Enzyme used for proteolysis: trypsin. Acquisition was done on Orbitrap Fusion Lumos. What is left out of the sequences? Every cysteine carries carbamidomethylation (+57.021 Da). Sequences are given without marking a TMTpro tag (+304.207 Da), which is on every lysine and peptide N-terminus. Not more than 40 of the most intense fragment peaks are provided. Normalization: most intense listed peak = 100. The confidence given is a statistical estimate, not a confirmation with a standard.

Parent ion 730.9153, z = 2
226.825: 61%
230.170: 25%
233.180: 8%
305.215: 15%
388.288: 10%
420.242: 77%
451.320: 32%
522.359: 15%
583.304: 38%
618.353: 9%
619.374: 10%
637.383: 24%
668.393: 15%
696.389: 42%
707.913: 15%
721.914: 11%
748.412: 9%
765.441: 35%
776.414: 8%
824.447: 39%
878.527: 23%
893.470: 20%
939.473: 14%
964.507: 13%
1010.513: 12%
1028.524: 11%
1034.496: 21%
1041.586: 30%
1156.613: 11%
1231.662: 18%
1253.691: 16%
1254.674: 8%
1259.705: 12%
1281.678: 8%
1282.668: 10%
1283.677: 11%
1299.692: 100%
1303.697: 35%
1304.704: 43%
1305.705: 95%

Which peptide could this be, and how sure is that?
DYLQS[+27.9949]AK, highly likely, 90%

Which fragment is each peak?
305.215 [cleaved tag], 420.242 [b(1)], 451.320 [y(1)], 522.359 [y(2)], 583.304 [b(2)], 619.374 [y(3)-H2O], 637.383 [y(3)], 668.393 [a(3)], 696.389 [b(3)], 721.914 [precursor-H2O²⁺], 748.412 [y(4)-NH3], 765.441 [y(4)], 824.447 [b(4)], 878.527 [y(5)], 939.473 [b(5)], 1010.513 [b(6)], 1041.586 [y(6)]

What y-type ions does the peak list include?
y1, y2, y3, y4, y5 and y6.